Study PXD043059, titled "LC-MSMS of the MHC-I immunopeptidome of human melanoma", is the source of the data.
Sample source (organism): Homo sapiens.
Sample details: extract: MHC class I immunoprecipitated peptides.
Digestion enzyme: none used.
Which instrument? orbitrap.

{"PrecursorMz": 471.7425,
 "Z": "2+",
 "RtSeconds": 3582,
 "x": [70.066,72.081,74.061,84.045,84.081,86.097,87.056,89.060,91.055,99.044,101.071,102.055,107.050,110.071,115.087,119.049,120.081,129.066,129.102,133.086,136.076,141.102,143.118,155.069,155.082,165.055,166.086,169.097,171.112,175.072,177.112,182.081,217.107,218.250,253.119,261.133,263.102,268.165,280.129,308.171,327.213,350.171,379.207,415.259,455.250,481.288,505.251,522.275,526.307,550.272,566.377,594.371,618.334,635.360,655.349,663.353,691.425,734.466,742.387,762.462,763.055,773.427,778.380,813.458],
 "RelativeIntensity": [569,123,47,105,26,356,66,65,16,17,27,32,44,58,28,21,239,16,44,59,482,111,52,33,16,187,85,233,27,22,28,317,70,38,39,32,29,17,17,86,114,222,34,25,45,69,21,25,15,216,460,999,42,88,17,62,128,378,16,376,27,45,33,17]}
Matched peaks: y1+ (166.086); y2+ (280.129); b2+ (171.112); b3+ (308.171); b4+ (379.207); b6+ (550.272); b7+ (663.353); y2-NH3+ (263.102); a2+ (143.118); a6+ (522.275); a7+ (635.360); imm. V (72.081); imm. L/I (86.097); imm. N (87.056); imm. H (110.071); imm. F (120.081)
Possible identities:
1. AVHAGNINF | 99%
Chemical formula: C42H63N13O12 | Mass error: -1.6 ppm | Share of listed intensity explained: 21% | Bonds covered: 6 of 8 | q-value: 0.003 | Protein match: Catenin alpha-1 (CTNNA1, P35221) | Protein positions: 3-11 | Precursor neutral mass: 941.470 Da
Probable co-eluting peptide: AVRPGLPAY (2+), giving y1+ (182.081); y2+ (253.119); b3+ (327.213); y3+ (350.171); b5+ (481.288); b6+ (594.371); b7+ (691.425); b8+ (762.462); y7+ (773.427)